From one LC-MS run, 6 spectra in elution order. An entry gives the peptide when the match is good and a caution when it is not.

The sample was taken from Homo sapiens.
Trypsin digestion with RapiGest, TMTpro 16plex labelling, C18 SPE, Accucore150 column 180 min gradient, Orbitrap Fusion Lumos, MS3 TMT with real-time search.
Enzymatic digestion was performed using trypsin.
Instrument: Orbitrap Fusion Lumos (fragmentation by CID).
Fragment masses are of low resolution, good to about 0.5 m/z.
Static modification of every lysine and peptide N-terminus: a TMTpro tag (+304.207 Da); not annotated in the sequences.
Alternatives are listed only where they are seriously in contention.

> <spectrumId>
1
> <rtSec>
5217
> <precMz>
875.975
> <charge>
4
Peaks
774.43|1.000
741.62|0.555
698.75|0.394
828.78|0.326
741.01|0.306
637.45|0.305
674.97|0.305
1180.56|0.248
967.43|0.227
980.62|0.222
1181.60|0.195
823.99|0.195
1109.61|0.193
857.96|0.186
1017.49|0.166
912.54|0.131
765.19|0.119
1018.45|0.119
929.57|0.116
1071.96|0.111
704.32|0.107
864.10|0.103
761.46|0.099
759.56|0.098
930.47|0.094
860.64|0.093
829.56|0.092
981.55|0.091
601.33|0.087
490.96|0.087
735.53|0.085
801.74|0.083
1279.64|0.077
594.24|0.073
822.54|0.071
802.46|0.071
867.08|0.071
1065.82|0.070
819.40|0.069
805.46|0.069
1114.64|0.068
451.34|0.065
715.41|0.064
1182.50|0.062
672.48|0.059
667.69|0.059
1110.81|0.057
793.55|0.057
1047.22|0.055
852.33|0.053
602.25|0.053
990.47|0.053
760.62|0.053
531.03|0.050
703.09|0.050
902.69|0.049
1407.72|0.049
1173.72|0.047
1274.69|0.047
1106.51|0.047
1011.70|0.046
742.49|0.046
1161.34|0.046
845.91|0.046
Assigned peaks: 774.43 b15^3+, 698.75 b13^3+, 828.78 b16^3+, 741.01 b8^2+, 1180.56 y10, 980.62 b3-NH3, 1181.60 y10 13C, 1109.61 b24^3+, 857.96 b17^3+, 1017.49 y9, 912.54 y8-H2O, 1018.45 y9 13C, 929.57 y16^2+, 1071.96 b23^3+, 704.32 y12^2+, 981.55 b3-NH3 13C, 601.33 y5, 1279.64 y11, 822.54 b9^2+, 715.41 y6, 1407.72 y12, 1161.34 b15^2+
Plausible peptides:
1) FIKPLSN(+0.98)AYHELAQVYSTNNPSELR | weak, 50%
2) FIKPLSNAYHELAQVYSTNNPSELR selected as M+1 | weak, 40%
The 1 Da shift has two readings: isotope or deamidation.
From protein: COP9 signalosome complex subunit 3 (COPS3, Q9UNS2)
Residues: 252-276
Species: Homo sapiens

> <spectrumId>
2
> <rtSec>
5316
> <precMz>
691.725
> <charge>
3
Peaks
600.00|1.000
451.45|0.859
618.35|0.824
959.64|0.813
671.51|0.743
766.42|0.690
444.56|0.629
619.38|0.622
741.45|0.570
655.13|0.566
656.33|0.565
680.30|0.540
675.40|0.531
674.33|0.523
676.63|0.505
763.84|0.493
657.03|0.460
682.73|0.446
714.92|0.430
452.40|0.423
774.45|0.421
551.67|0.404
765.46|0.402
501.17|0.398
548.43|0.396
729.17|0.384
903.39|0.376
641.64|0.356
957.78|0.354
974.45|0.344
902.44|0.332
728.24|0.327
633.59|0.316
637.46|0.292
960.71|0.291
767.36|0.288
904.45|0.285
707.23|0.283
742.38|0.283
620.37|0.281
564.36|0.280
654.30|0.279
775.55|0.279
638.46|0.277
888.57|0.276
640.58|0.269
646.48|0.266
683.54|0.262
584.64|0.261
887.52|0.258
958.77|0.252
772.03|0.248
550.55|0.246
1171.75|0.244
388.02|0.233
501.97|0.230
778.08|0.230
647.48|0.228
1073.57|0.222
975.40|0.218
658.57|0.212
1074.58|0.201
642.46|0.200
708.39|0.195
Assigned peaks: 618.35 a3, 766.42 y6, 774.45 b4, 903.39 y7, 974.45 y8, 728.24 b10^2+, 767.36 y6 13C, 646.48 b3, 887.52 b5, 550.55 b7^2+, 1073.57 y9, 975.40 y8 13C
Plausible peptides:
1) VLEQLIVAHFPMQ(+0.98)SR | weak, 50%
2) VLEQLIVAHFPMQSR selected as M+1 | very weak, 30%
3) VLEQLIVAHFPMQSR(+0.98) | very weak, 5%
From protein: DNA-dependent protein kinase catalytic subunit (PRKDC, P78527)
Residues: 1713-1727
Species: Homo sapiens

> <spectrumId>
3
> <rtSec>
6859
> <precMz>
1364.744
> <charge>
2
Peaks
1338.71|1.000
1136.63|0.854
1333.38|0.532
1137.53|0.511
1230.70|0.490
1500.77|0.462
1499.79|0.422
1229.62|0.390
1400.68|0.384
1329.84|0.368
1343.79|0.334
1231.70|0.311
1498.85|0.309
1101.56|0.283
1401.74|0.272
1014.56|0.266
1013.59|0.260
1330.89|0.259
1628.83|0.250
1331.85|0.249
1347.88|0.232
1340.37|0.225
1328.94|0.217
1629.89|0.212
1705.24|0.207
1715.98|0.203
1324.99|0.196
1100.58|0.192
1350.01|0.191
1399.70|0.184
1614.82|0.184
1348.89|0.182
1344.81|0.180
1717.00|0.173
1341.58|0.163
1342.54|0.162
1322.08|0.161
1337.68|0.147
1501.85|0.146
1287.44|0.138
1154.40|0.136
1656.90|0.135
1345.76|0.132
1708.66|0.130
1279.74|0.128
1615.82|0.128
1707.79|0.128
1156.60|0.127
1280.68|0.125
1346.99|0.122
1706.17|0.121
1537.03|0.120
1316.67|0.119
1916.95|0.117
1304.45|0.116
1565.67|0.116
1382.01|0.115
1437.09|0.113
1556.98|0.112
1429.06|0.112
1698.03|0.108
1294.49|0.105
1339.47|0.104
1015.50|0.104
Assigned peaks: 1230.70 b9, 1500.77 b12 13C, 1499.79 b12, 1229.62 y11, 1329.84 b10, 1231.70 b9 13C, 1498.85 y14, 1013.59 y9, 1330.89 b10 13C, 1628.83 b13, 1629.89 b13 13C, 1715.98 b14, 1100.58 y10, 1399.70 y13, 1717.00 b14 13C, 1698.03 b14-H2O
Plausible peptides:
1) IGPLQ(+0.98)STLDVGLESPPLSVSEER | moderate, 65%

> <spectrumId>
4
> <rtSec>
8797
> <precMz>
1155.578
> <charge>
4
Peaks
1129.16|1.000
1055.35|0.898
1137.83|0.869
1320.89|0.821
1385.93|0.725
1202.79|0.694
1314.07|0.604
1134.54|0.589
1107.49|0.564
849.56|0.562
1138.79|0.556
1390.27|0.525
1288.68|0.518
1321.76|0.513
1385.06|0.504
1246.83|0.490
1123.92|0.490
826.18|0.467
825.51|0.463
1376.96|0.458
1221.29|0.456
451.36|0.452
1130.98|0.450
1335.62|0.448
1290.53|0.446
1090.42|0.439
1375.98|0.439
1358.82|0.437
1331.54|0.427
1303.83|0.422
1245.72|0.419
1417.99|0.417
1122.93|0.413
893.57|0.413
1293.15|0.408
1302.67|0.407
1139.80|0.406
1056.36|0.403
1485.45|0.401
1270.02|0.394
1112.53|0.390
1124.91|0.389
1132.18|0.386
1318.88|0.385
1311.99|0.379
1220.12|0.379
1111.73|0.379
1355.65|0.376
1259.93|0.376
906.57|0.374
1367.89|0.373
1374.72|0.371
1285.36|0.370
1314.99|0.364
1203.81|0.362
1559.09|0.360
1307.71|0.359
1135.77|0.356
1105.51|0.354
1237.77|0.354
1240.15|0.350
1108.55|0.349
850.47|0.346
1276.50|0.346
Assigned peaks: 1320.89 y20^2+, 849.56 b5, 1385.06 y21^2+, 451.36 y1, 1290.53 y31^3+, 1090.42 b17^2+, 1245.72 b9, 1485.45 y23^2+, 1220.12 y18^2+, 906.57 b6, 1374.72 b10, 1559.09 y24^2+, 850.47 b5 13C
Plausible peptides:
1) FVAQVGPEIEQFSIENSTDNPDLWFLHDQNSSAFK selected as M+1 | very weak, 20%
2) FVAQVGPEIEQFSIENSTDNPDLWFLHDQN(+0.98)SSAFK | very weak, 20%
3) FVAQVGPEIEQFSIENSTDNPDLWFLHDQ(+0.98)NSSAFK | very weak, 20%
4) FVAQVGPEIEQFSIENSTDN(+0.98)PDLWFLHDQNSSAFK | very weak, 10%

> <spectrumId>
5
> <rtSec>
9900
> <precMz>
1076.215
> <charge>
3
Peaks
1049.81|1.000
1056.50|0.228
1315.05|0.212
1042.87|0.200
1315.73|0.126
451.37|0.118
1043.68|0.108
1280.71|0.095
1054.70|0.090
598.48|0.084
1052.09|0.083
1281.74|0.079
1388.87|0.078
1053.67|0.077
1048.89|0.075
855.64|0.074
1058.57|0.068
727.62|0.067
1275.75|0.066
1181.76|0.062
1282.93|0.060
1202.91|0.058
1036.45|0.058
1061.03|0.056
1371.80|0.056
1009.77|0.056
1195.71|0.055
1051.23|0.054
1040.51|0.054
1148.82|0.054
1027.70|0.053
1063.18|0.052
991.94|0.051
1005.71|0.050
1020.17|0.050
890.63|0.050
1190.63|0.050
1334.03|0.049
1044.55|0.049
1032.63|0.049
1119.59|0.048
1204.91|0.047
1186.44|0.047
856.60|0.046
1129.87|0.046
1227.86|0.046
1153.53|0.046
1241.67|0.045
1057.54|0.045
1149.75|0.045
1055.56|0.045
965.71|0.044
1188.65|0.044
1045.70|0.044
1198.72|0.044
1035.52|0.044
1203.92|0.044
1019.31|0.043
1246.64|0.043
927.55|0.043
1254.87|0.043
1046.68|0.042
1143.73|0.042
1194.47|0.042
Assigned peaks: 1056.50 b15-H2O^2+ or b15-NH3^2+, 1315.05 b19^2+, 451.37 y1, 1280.71 b8 or y8-NH3, 598.48 y2, 1053.67 b6, 855.64 y4, 727.62 y3, 1181.76 b7, 890.63 b5, 856.60 y4 13C
Plausible peptides:
1) FIDPIYQVWEDMSAEELQEFK selected as M+1 | weak, 60%
2) FIDPIYQVWEDMSAEELQ(+0.98)EFK | very weak, 20%
3) FIDPIYQ(+0.98)VWEDMSAEELQEFK | very weak, 10%
The 1 Da shift has two readings: isotope or deamidation.
From protein: RNA polymerase I-specific transcription initiation factor RRN3 (RRN3, Q9NYV6)
Residues: 573-593
Species: Homo sapiens

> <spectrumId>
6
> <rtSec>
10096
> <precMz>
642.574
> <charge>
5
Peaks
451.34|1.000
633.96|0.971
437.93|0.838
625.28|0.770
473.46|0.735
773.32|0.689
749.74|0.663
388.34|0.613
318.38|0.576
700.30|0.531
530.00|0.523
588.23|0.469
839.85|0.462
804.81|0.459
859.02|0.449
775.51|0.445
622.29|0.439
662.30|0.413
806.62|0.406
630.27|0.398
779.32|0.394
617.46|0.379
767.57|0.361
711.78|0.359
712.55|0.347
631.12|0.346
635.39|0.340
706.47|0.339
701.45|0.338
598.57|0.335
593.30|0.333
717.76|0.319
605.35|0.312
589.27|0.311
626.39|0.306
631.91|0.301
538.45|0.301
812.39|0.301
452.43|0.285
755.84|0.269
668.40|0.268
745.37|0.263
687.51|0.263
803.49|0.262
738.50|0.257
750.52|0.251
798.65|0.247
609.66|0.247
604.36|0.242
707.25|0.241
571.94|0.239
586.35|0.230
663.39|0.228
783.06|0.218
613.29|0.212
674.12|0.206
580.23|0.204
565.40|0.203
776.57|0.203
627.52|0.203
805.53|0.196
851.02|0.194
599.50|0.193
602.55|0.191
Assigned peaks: 451.34 y1, 749.74 b12^2+, 775.51 b5, 662.30 b4, 635.39 y3, 538.45 y2, 452.43 y1 13C, 604.36 y14^3+, 663.39 b4 13C, 776.57 b5 13C
Plausible peptides:
1) GADNLVAINLIVQHIQDILNGGPSK selected as M+1 | weak, 60%
2) GADNLVAINLIVQHIQDILN(+0.98)GGPSK | very weak, 15%
The 1 Da shift has two readings: isotope or deamidation.